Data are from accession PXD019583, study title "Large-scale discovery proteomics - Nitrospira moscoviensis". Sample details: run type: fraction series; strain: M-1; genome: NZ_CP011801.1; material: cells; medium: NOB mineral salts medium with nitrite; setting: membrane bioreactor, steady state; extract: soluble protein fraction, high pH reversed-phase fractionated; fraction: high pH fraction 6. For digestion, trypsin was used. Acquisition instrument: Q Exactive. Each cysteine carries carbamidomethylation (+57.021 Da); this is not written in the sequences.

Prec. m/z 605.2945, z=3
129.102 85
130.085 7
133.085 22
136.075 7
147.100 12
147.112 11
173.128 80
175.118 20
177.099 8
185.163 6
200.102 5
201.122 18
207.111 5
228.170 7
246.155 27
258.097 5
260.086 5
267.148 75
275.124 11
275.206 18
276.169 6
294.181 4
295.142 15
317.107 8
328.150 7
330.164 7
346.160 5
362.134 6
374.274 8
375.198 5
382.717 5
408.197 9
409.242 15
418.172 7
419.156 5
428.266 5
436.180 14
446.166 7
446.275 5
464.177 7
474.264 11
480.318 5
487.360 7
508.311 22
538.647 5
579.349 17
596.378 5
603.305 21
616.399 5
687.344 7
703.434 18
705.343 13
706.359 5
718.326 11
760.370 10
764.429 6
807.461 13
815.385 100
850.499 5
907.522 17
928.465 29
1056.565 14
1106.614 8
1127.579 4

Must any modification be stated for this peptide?
No modifications to list.

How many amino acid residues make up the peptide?
It has 16 residues.

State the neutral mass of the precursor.
Neutral mass: 1812.862 Da; formula: (m/z − 1.00728) × 3.

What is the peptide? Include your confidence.
FFSGDGFKLPDEVEAR (99%)

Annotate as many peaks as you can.
175.118: y1; 246.155: y2; 375.198: y3; 474.264: y4; 603.305: y5; 718.326: y6; 815.385: y7; 408.197: y7++; 928.465: y8; 1056.565: y9; 760.370: y14++; 295.142: b2; 267.148: a2; 260.086: internal SGD; 317.107: internal SGDG; 446.275: internal GFKL